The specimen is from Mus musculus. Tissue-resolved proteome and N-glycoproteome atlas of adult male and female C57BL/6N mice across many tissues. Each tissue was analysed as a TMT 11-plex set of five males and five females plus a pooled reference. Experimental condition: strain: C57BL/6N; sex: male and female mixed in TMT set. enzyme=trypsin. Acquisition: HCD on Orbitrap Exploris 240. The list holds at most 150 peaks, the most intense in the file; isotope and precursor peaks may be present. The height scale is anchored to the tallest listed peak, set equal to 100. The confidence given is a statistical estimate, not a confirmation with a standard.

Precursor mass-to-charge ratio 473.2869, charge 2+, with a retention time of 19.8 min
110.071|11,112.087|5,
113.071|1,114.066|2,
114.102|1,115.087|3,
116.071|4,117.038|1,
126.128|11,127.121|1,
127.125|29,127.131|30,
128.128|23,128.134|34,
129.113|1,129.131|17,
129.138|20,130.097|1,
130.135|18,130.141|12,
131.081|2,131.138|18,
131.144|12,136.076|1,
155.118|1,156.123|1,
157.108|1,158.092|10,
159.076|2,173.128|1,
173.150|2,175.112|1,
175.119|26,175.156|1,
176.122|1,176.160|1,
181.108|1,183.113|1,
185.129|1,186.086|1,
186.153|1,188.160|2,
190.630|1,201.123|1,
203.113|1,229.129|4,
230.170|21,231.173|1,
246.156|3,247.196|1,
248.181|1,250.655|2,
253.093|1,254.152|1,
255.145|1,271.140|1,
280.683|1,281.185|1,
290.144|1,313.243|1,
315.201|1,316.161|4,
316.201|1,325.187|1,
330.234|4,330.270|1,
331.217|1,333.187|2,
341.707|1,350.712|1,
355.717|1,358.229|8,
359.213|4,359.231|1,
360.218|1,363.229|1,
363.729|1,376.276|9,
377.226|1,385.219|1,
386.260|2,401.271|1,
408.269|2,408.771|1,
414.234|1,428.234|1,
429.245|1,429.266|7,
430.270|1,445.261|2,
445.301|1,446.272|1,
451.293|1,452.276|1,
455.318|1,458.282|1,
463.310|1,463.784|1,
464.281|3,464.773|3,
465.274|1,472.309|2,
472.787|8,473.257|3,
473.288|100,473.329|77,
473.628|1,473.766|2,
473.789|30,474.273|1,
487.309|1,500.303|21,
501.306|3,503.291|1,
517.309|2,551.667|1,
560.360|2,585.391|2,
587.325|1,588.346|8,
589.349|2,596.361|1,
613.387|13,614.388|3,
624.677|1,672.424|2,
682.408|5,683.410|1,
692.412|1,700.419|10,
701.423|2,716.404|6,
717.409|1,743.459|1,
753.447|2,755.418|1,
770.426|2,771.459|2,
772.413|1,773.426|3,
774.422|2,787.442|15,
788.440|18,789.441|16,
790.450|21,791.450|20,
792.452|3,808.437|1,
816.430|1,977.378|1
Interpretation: (+229.16)-QAALSAR [99%]
Modified residues: a TMT 6/10/11-plex tag on the N-terminus | Explained intensity: 62% | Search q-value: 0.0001 | Protein's organism: Mus musculus | Neutral mass: 944.559 Da
Peak labels:
imm(R-NH3): 112.09
reporter: 126.13
reporter: 127.12
reporter: 127.13
reporter: 127.13
reporter: 128.13
reporter: 128.13
imm(R): 129.11
reporter: 129.13
reporter: 129.14
reporter: 130.14
reporter: 130.14
int SA-CO: 131.08
reporter: 131.14
reporter: 131.14
y1-H2O+: 157.11
y1-NH3+: 158.09
int SA: 159.08
int LS-CO: 173.13
y1+: 175.12
y1+ isotope: 176.12
int LS-H2O: 183.11
int AL: 185.13
int LS: 201.12
y2-NH3+: 229.13
tag ion: 230.17
tag ion isotope: 231.17
y2+: 246.16
y3-NH3+: 316.16
a1+: 330.23
y3+: 333.19
b1+: 358.23
b1+ isotope: 359.23
a2+: 401.27
y4-NH3+: 429.25
b2+: 429.27
b2+ isotope: 430.27
y4+: 446.27
p-H2O++: 464.28
p-NH3++: 464.77
p-NH3++ isotope: 465.27
p++: 473.29
b3+: 500.30
b3+ isotope: 501.31
y5+: 517.31
a4+: 585.39
y6+: 588.35
y6+ isotope: 589.35
b4-NH3+: 596.36
b4+: 613.39
b4+ isotope: 614.39
a5+: 672.42
b5-H2O+: 682.41
b5-H2O+ isotope: 683.41
b5+: 700.42
b5+ isotope: 701.42
a6+: 743.46
b6-H2O+: 753.45
b6+: 771.46